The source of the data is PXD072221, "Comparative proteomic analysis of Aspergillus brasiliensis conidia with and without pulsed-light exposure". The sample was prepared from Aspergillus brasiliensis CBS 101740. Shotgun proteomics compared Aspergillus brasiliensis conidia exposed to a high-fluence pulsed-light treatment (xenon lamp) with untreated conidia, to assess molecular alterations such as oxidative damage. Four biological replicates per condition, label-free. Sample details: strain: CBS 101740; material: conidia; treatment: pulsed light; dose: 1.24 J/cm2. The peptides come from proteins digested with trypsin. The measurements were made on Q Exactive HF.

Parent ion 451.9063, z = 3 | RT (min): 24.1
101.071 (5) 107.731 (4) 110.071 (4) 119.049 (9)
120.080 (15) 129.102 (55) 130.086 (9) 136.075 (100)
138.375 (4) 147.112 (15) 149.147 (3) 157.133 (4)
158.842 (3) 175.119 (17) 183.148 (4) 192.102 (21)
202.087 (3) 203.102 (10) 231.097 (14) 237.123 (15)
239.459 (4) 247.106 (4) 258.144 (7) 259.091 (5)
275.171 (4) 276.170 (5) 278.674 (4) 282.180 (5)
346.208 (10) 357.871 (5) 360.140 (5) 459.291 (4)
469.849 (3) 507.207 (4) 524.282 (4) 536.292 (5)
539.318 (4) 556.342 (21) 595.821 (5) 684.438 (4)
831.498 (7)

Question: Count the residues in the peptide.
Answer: Number of residues: 11.

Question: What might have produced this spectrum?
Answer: {"YTEEFKPIAQK": 0.99}

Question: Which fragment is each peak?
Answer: 136.075 = imm. Y, 129.102 = y1-H2O, 556.342 = y5, 120.080 = imm. F, 237.123 = a2, 147.112 = y1, 231.097 = TE internal, 346.208 = y3, 203.102 = TE-CO internal, 130.086 = y1-NH3, 831.498 = y7, 258.144 = y2-NH3, 282.180 = PIA internal, 595.821 = y10++, 360.140 = TEE internal, 276.170 = FK internal, 536.292 = y9-H2O++, 101.071 = imm. Q, 259.091 = EE internal, 278.674 = y5++, 247.106 = b2-H2O, 275.171 = y2, 684.438 = y6, 459.291 = y4, 507.207 = TEEF internal, 539.318 = y5-NH3

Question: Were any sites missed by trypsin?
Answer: Missed cleavages: none.

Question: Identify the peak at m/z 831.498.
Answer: The peak at m/z 831.498 belongs to y7, i.e. the last 7 residues (FKPIAQK), charge 1+.

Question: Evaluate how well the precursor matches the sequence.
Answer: With a calculated m/z of 451.9065, the error comes to -0.4 ppm.